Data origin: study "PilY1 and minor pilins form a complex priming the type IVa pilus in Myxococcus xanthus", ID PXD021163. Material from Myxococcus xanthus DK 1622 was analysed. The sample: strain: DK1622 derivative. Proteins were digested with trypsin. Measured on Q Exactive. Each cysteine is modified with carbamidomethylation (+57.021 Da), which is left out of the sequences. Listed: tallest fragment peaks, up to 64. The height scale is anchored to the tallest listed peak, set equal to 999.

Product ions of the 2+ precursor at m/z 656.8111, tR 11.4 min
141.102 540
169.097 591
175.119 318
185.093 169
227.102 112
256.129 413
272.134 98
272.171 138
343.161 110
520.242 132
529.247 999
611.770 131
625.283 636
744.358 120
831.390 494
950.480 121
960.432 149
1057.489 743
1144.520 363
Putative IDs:
- APSPESGEQSAPR (99%)
Molecular formula: C53H85N17O22
Theoretical neutral mass: 1311.6055 Da
Protein match: Lipoprotein (MXAN_1435, Q1DCD1)
Order taken from the database: A1-P2, G7-A11
Fragment ions:
529.247	y10^2
1057.489	y10
169.097	b2
141.102	a2
831.390	y8
256.129	b3
1144.520	y11
175.119	y1
185.093	int(PS)
960.432	y9
272.171	y2
520.242	y10-H2O^2
744.358	y7
227.102	int(PE)